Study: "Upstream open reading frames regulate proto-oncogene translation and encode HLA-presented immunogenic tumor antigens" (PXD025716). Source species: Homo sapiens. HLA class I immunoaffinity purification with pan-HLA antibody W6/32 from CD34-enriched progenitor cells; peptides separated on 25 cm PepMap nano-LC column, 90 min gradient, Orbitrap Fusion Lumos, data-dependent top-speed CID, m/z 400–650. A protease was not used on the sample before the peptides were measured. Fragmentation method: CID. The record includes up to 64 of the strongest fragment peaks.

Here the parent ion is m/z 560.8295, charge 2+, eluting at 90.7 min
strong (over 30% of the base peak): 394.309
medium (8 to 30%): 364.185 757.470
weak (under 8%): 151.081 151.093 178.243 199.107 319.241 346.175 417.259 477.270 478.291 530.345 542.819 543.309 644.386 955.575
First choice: RFILNLPTF
Chance of being right: 0.99
Other contenders: n/a
Monoisotopic mass: 1119.6441 Da | Precursor mass error: +0.3 ppm | Share of listed intensity explained: 34% | Backbone bonds with an ion: 5 of 8 | Protein: Proteasome subunit beta type-2 (PSMB2, P49721) | Protein's organism: Homo sapiens
Fragment matches:
346.175 y3-18
364.185 y3
417.259 b3
477.270 y4
478.291 b8^2+
530.345 b4
644.386 b5
757.470 b6
955.575 b8